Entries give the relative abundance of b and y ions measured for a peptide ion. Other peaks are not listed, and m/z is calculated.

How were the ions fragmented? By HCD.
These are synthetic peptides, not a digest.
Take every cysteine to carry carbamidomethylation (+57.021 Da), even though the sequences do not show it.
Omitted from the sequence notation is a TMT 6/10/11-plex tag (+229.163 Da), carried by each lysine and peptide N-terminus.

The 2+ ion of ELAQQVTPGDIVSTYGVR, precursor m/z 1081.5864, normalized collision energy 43
1619.839   2 (y15)
1491.780   2 (y14)
1363.722   4 (y13)
1268.668   2 (b10)
1264.653   5 (y12)
1163.605   18 (y11)
1066.553   1 (y10)
1009.531   2 (y9)
999.567   7 (b7)
898.520   14 (b6)
894.504   38 (y8)
799.451   37 (b5)
781.420   8 (y7)
682.352   7 (y6)
671.393   40 (b4)
595.320   6 (y5)
543.334   48 (b3)
494.272   8 (y4)
472.297   57 (b2)
359.213   100 (b1)
274.187   2 (y2)
175.119   30 (y1)

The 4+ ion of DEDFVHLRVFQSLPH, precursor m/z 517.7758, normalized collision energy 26
908.483   12 (b13 2+)
851.941   25 (b12 2+)
835.404   25 (b5)
736.335   50 (b4)
617.346   100 (y10 2+)
605.991   12 (b13 3+)
589.267   62 (b3)
568.297   38 (b12 3+)
548.817   50 (y9 2+)
539.286   12 (b11 3+)
493.945   50 (y12 3+)
486.735   12 (b6 2+)
411.900   62 (y10 3+)
253.130   38 (y2)
156.077   38 (y1)

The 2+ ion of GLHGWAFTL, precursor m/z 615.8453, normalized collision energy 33
998.541   2 (b7)
851.473   6 (b6)
780.435   4 (b5)
594.356   11 (b4)
550.298   4 (b8 2+)
537.335   8 (b3)
499.774   12 (b7 2+)
426.240   100 (b6 2+)
400.276   5 (b2)
390.721   41 (b5 2+)
380.218   2 (y3)
297.682   11 (b4 2+)
233.150   13 (y2)
132.102   1 (y1)